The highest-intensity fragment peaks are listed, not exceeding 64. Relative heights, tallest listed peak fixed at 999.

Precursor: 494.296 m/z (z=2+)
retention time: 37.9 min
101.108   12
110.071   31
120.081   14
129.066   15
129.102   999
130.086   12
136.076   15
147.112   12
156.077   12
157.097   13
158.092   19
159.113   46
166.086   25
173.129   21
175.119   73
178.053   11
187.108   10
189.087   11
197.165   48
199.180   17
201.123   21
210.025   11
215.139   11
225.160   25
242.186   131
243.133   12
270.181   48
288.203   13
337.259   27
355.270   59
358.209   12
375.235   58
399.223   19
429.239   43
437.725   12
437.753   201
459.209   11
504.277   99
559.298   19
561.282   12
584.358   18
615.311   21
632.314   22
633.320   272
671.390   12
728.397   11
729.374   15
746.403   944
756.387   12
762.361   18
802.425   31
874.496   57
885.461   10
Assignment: LKLEESLR
Est. probability: 99%
Modifications: none
Calculated monoisotopic mass: 986.5760 Da
Backbone bonds with an ion: 7 of 7
Organism: Sus scrofa
Peak labels: 101.108 is imm. K, 158.092 is y1-NH3, 173.129 is int(SL-CO), 175.119 is y1, 201.123 is int(SL), 215.139 is int(LE-CO), 225.160 is b2-NH3, 242.186 is b2, 243.133 is int(LE), 288.203 is y2, 337.259 is b3-H2O, 355.270 is b3, 358.209 is y3-NH3, 375.235 is y3, 429.239 is y7-NH3(2+), 437.753 is y7(2+), 459.209 is int(LEES), 504.277 is y4, 615.311 is y5-H2O, 633.320 is y5, 728.397 is y6-H2O, 729.374 is y6-NH3, 746.403 is y6, 874.496 is y7

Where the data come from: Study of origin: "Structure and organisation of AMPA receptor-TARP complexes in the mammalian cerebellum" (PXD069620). Organism(s): Sus scrofa domesticus. Experimental condition: material: cerebellar synaptosome AMPA receptor complexes; treatment: GluA4 nanobody (Nb74) pull-down. Proteolysis: trypsin. Spectra were recorded on Q Exactive Plus using HCD fragmentation.